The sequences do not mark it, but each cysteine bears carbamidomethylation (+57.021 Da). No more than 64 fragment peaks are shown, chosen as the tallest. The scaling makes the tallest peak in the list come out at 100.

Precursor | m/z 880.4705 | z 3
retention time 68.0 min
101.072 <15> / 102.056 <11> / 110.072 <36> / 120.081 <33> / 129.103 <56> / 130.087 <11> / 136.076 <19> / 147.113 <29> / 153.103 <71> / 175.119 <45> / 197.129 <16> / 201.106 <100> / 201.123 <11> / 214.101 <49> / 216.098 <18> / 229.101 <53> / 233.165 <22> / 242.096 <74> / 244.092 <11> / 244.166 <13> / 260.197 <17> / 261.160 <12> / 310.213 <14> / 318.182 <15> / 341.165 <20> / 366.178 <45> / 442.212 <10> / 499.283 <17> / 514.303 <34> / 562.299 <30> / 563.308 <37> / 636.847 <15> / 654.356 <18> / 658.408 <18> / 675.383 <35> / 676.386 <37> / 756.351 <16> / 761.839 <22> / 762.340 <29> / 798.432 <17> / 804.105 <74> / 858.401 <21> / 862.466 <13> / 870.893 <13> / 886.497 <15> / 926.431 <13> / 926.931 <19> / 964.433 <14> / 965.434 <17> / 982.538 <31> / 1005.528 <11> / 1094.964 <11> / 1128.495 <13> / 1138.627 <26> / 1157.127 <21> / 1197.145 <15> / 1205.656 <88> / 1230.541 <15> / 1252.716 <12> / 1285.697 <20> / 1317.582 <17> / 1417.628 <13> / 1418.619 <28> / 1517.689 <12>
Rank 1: PMPPRPPLPNQQFGVSLQHLQEK via the M+1 peak (90%)
Mods: none; Chemical formula: C119H188N34O32S; Monoisotopic mass: 2637.3850 Da; Intensity explained: 41%; Backbone bonds with an ion: 8 of 22; Order not shown by the fragments: P1-M2, P4-L8, P9-Q12, G14-V15, S16-Q18, H19-E22
Assignments:
101.072 <15> "imm(Q)" / 102.056 <11> "imm(E)" / 110.072 <36> "imm(H)" / 120.081 <33> "imm(F)" / 129.103 <56> "y1-H2O" / 130.087 <11> "y1-NH3" / 136.076 <19> "n/a" / 147.113 <29> "y1" / 153.103 <71> "n/a" / 175.119 <45> "n/a" / 197.129 <16> "n/a" / 201.106 <100> "a2" / 201.123 <11> "n/a" / 214.101 <49> "n/a" / 216.098 <18> "n/a" / 229.101 <53> "b2" / 233.165 <22> "n/a" / 242.096 <74> "n/a" / 244.092 <11> "n/a" / 244.166 <13> "n/a" / 260.197 <17> "n/a" / 261.160 <12> "n/a" / 310.213 <14> "n/a" / 318.182 <15> "n/a" / 341.165 <20> "n/a" / 366.178 <45> "n/a" / 442.212 <10> "n/a" / 499.283 <17> "y4-H2O" / 514.303 <34> "n/a" / 562.299 <30> "n/a" / 563.308 <37> "n/a" / 636.847 <15> "n/a" / 654.356 <18> "y5" / 658.408 <18> "int. PPRPPL" / 675.383 <35> "n/a" / 676.386 <37> "n/a" / 756.351 <16> "n/a" / 761.839 <22> "n/a" / 762.340 <29> "n/a" / 798.432 <17> "n/a" / 804.105 <74> "y21^3+" / 858.401 <21> "n/a" / 862.466 <13> "n/a" / 870.893 <13> "n/a" / 886.497 <15> "b8" / 926.431 <13> "n/a" / 926.931 <19> "n/a" / 964.433 <14> "n/a" / 965.434 <17> "n/a" / 982.538 <31> "y8" / 1005.528 <11> "n/a" / 1094.964 <11> "n/a" / 1128.495 <13> "n/a" / 1138.627 <26> "y10" / 1157.127 <21> "y20^2+" / 1197.145 <15> "y21-NH3^2+" / 1205.656 <88> "y21^2+" / 1230.541 <15> "n/a" / 1252.716 <12> "n/a" / 1285.697 <20> "y11" / 1317.582 <17> "n/a" / 1417.628 <13> "n/a" / 1418.619 <28> "n/a" / 1517.689 <12> "n/a"

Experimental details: The sample comes from Homo sapiens. Recorded for this sample: material: bladder tissue; method: LC-MS/MS, Q Exactive HF. Digestion: trypsin. Fragmentation was carried out by HCD.